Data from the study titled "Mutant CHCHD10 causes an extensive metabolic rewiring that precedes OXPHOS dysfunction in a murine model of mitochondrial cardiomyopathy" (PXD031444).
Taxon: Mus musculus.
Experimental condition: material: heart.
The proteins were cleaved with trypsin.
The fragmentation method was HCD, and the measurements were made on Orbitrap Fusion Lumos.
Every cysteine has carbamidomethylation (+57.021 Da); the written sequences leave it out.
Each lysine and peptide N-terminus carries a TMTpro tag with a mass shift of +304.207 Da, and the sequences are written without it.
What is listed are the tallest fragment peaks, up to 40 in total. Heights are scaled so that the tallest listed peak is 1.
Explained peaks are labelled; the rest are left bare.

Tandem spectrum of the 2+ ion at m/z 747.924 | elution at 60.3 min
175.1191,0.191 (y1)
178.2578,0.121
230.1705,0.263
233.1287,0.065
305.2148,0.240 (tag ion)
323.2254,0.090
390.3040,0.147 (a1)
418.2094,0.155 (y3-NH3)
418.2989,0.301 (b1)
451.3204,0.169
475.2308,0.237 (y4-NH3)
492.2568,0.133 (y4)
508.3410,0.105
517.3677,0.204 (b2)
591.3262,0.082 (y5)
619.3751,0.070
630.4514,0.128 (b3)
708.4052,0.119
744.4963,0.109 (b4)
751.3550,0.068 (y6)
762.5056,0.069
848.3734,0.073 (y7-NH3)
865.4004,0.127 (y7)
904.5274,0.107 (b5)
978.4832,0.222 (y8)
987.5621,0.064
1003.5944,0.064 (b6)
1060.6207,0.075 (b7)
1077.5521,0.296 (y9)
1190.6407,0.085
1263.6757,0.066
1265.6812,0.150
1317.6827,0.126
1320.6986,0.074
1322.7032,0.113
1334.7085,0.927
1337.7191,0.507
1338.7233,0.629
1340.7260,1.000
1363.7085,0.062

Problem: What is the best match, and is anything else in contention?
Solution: LVLNCVGPYR (confidence 0.99)

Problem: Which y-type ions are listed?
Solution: y1, y4, y5, y6, y7, y8 and y9.

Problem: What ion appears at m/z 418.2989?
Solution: At m/z 418.2989 the ion is b1, which denotes the first residue (L), charge 1+.